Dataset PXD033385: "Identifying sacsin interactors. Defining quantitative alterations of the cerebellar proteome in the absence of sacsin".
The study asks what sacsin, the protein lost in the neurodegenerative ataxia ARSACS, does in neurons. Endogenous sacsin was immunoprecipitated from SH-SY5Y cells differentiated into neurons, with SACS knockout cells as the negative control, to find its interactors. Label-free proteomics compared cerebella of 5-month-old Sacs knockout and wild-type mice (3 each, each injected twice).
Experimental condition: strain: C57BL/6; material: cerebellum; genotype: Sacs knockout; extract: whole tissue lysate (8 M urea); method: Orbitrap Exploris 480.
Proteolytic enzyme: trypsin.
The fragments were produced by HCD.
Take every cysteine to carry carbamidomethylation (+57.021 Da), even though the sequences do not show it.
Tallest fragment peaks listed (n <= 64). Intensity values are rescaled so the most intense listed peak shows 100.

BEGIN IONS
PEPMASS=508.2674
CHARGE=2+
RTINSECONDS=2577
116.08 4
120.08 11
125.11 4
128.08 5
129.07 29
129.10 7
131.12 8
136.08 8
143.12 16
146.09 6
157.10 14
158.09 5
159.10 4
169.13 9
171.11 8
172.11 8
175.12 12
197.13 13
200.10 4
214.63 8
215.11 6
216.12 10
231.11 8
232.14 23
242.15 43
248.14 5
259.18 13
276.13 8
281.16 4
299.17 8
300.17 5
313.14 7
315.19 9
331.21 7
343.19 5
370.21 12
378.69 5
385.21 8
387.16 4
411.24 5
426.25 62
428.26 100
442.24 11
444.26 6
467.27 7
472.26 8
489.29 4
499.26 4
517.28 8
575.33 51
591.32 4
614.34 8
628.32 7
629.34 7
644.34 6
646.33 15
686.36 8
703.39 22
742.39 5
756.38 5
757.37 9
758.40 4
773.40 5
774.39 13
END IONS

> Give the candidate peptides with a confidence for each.
[Carbamyl]-LAAAEREGR
Estimated probability: 90%

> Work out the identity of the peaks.
a1 at 129.10 | b1 at 157.10 | y1-NH3 at 158.09 | y1 at 175.12 | y2-NH3 at 215.11 | y2 at 232.14 | b3-H2O at 281.16 | b3 at 299.17 | b4 at 370.21 | prec-H2O(2+) at 499.26 | y4 at 517.28 | y5-H2O at 628.32 | y5 at 646.33

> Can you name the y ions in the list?
y1, y2, y4 and y5.

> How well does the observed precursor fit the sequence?
Calculated m/z: 508.2676; error: -0.4 ppm.